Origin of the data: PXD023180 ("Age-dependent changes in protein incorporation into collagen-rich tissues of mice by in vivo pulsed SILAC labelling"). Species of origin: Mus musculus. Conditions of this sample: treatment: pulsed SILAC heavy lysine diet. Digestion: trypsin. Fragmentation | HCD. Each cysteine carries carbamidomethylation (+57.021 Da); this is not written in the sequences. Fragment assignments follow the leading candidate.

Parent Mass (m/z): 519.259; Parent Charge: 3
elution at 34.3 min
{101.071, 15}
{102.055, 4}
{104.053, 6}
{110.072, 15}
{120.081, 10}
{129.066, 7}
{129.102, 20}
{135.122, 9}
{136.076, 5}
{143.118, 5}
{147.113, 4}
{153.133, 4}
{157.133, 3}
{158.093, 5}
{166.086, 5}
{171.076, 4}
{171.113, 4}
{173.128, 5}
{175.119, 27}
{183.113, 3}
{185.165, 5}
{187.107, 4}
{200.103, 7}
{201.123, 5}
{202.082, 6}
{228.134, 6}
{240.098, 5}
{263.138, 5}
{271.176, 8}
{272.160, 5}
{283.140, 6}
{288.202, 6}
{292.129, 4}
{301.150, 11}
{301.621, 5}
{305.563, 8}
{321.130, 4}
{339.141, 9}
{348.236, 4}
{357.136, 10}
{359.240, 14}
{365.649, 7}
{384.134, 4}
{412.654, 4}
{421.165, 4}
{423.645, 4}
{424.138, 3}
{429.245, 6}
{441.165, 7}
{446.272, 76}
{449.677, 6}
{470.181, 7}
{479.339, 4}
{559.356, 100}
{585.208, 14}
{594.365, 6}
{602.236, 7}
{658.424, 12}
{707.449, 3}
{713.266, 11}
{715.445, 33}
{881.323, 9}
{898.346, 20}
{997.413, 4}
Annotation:
ion	m/z
y(1)	175.119
y(2)	288.202
y(3)	359.240
y(4)	446.272
y(5)	559.356
y(6)	658.424
y(7)	715.445
b(2)	202.082
b(3)	339.141
b(4)	470.181
b(5)	585.208
b(6)	713.266
b(6) 2+	357.136
b(7) 2+	421.165
b(8)	898.346
b(8) 2+	449.677
b(9)	997.413
y(1)-NH3	158.093
y(2)-NH3	271.176
y(4)-NH3	429.245
b(3)-H2O	321.130
b(7)-NH3 2+	412.654
b(8)-NH3	881.323
b(8)-NH3 2+	441.165
internal-IS-CO	173.128
internal-IS-H2O	183.113
internal-IS	201.123
internal-ISA	272.160
internal-HMD	384.134
Q immonium	101.071
M immonium	104.053
H immonium	110.072
Match: NSHMDQQGVISAIR [very high, 99%]
Formula: C63H106N22O22S; Calculated monoisotopic mass: 1554.7573 Da; Matched intensity: 71%; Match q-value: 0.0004; Protein: Collagen alpha-3(VI) chain (Col6a3, E9PWQ3); Residues: 1080-1093; Specificity: one end was not made by the enzyme